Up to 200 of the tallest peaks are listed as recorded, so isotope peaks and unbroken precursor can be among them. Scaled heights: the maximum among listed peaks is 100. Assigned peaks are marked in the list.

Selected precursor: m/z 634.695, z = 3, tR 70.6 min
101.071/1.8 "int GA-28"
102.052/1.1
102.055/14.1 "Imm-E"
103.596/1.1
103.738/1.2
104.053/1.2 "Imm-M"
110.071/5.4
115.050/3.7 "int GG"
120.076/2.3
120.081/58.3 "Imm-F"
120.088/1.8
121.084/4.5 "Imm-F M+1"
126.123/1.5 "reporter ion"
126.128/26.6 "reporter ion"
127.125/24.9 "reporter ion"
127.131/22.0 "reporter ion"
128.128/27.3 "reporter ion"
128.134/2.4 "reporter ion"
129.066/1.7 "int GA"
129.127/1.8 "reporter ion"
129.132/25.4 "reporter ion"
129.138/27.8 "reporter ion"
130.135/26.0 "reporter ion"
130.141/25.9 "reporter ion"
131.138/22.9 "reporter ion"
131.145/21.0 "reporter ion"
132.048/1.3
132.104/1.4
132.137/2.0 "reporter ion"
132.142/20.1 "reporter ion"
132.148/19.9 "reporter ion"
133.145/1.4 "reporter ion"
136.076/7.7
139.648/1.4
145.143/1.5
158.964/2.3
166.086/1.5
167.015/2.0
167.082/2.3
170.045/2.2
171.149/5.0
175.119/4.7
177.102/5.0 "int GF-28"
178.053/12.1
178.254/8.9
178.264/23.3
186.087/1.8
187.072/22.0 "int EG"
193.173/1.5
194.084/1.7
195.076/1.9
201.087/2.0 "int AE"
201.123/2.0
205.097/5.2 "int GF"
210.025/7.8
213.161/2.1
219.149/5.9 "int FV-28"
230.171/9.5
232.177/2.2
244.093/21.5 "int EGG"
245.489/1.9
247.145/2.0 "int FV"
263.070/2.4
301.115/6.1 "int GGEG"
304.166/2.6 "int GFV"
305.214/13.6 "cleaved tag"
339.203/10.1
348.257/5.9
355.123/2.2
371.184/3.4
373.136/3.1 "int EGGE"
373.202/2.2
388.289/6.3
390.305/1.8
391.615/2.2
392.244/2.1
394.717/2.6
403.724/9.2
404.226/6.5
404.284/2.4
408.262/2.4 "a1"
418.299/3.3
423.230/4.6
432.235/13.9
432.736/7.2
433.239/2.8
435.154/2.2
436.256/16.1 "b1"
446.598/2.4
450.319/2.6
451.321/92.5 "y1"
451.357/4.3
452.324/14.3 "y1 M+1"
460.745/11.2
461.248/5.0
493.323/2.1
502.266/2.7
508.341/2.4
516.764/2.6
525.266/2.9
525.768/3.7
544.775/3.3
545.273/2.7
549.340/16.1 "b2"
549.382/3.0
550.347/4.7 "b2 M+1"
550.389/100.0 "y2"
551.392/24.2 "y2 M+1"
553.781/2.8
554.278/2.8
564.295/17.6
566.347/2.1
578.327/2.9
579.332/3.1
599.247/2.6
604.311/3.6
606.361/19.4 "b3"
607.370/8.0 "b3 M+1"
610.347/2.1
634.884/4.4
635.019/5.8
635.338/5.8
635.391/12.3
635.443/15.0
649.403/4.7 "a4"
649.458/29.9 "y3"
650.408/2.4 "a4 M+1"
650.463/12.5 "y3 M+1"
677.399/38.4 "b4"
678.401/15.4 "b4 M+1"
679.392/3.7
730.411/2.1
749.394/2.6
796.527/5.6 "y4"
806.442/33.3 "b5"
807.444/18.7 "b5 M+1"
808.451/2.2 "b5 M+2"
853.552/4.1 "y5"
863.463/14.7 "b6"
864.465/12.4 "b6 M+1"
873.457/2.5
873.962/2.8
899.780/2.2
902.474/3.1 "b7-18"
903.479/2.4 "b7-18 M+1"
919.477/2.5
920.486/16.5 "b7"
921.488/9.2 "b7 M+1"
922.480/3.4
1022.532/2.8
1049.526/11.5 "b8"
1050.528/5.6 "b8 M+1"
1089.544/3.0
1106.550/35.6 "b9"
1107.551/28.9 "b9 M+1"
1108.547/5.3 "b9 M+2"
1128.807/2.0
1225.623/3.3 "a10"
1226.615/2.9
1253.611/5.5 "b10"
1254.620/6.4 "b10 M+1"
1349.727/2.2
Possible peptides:
1) (tmtpro)-MLGAEGGEGFVVK(tmtpro)	99%
Modified residues: a TMTpro tag on the N-terminus and a TMTpro tag on K13 | Calculated mass: 1901.0578 Da | Cleavages seen: 12 of 12 | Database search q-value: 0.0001 | Protein: Heterogeneous nuclear ribonucleoprotein H (Hnrnph1, O35737) | Position in protein: 2-14 | Protein's organism: Mus musculus | Neutral mass: 1901.063 Da | Residues whose order the peaks leave open: none

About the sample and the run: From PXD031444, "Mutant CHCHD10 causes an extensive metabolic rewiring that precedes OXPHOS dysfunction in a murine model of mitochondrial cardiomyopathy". The sample was taken from Mus musculus. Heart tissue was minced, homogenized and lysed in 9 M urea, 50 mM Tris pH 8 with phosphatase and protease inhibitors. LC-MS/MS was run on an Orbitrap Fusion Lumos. Conditions of this sample: material: heart. Enzyme used for proteolysis: trypsin. Instrument = Orbitrap Fusion Lumos; fragmentation = HCD.